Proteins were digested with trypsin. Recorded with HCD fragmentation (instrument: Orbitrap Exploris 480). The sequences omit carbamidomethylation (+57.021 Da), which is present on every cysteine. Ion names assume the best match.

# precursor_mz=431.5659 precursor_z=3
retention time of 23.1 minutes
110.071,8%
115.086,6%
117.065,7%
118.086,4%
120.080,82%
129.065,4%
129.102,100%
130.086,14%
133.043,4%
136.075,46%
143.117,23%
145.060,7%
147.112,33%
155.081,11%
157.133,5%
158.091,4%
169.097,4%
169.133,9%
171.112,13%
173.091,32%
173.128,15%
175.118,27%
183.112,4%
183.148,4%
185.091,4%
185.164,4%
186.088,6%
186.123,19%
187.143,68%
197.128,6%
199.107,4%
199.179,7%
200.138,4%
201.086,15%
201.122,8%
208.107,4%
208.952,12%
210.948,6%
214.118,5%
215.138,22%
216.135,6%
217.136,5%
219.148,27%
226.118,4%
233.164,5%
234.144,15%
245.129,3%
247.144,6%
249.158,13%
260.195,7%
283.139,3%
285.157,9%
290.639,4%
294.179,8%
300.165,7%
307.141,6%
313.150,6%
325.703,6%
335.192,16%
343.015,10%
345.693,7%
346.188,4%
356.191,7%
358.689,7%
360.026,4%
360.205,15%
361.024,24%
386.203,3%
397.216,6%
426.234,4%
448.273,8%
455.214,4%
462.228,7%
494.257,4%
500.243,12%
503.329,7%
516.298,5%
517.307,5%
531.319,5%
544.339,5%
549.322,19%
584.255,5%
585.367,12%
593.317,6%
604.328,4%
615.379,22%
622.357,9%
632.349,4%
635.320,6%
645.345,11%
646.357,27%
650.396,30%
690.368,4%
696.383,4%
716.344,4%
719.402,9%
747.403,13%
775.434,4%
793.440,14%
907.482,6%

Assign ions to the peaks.
120.080: immonium F
129.102: y1-H2O
130.086: y1-NH3
147.112: y1
173.091: a2
185.091: b4-NH3++
201.086: b2
216.135: y2-H2O
234.144: y2
290.639: b6-NH3++
300.165: int. GKN
335.192: y3
386.203: b4
397.216: int. GKNP
448.273: y4
500.243: b5
549.322: y5
696.383: y6
775.434: y7-H2O
793.440: y7
907.482: y8

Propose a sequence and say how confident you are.
AEGKNPFTLTSK (confidence 0.99)

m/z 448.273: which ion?
m/z 448.273 is identified as y4, representing the last 4 residues (LTSK), charge 1+.